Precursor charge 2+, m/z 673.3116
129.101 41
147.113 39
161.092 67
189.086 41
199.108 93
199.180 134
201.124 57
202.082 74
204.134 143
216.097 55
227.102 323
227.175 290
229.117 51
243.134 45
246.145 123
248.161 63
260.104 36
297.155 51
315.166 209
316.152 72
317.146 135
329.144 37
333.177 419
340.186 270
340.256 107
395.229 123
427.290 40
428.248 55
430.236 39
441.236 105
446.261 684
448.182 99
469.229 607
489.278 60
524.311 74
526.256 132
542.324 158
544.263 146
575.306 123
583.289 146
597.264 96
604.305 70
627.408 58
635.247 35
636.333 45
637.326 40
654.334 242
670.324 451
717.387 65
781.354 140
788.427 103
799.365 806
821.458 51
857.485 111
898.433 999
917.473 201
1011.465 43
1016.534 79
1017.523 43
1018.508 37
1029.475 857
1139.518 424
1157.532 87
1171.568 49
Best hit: TSQMVESGMFTK
Confidence: very strong, 99%
Next best: -
Modifications: none | Elemental formula: C56H92N14O20S2 | Calculated monoisotopic mass: 1344.6054 Da | Explained intensity: 45% | Bonds covered: 9 of 11 | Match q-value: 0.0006 | Protein: Phosphoenolpyruvate carboxykinase [GTP] (pckG, A0A0V8RYG4) | Position in protein: 50-61 | Precursor neutral mass: 1344.609 Da | Peptide ends: one end was not made by the enzyme | Residues the ladder does not order: T1-S2, G8-M9
Fragment assignments:
129.101	y1-H2O
147.113	y1
161.092	a2
189.086	b2
201.124	internal VE-CO
216.097	internal SQ
229.117	internal VE
248.161	y2
260.104	internal QM
316.152	internal VES
317.146	b3
395.229	y3
448.182	b4
583.289	y5
670.324	y6
781.354	y7-H2O
799.365	y7
898.433	y8
1011.465	y9-H2O
1029.475	y9
1139.518	y10-H2O
1157.532	y10

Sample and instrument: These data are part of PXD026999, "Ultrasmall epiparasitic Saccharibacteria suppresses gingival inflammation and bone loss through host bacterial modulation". The sample under study is from Schaalia odontolytica. The study asks how association with the ultrasmall epibiont Saccharibacteria (TM7) changes its host bacterium Schaalia odontolytica XH001 and its ability to induce periodontal inflammation. Cell wall proteomes of XH001 cultures with and without the TM7 epibiont (5 biological replicates each) were compared by nanoLC-MS/MS. The sample: material: cell wall; medium: brain heart infusion (BHI) broth; time: 24 h growth; extract: mutanolysin-released cell wall proteins. Enzyme used for proteolysis: trypsin. The mass spectrometer used for acquisition was Orbitrap Fusion.